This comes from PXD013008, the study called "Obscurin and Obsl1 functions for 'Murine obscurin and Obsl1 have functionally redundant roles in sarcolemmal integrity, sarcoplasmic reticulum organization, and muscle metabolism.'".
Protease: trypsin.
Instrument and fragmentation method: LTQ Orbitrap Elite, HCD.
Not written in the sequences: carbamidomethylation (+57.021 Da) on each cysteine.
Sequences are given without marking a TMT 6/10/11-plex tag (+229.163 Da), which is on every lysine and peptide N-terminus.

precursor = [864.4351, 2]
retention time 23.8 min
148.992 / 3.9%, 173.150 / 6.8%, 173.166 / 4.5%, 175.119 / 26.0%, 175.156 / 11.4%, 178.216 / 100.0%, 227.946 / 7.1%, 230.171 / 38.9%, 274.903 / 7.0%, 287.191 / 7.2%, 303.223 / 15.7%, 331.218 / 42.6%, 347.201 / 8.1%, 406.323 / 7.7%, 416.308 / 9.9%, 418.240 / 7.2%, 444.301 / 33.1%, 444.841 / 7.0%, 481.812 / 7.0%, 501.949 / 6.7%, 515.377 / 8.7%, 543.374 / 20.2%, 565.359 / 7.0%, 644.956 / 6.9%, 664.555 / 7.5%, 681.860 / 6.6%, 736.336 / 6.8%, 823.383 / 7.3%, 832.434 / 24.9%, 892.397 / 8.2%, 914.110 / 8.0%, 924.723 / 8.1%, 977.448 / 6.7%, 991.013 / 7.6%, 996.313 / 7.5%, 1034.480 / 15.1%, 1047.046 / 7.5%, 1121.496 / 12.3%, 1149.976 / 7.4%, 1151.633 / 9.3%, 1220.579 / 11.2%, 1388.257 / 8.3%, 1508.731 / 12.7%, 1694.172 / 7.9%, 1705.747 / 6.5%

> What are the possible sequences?
TLVSGM[Oxidation]ASSACAATR [0.99]

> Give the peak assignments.
175.119 y1, 347.201 y3, 418.240 y4, 736.336 y7, 823.383 y8, 331.218 b1, 444.301 b2, 543.374 b3, 977.448 y10-64, 1121.496 y12-64, 303.223 a1, 416.308 a2, 515.377 a3, 832.434 p-64^2, 230.171 cleaved tag

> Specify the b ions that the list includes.
b1, b2 and b3.

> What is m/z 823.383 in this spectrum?
m/z 823.383 is due to y8, that is, the last 8 residues (SSACAATR), charge 1+.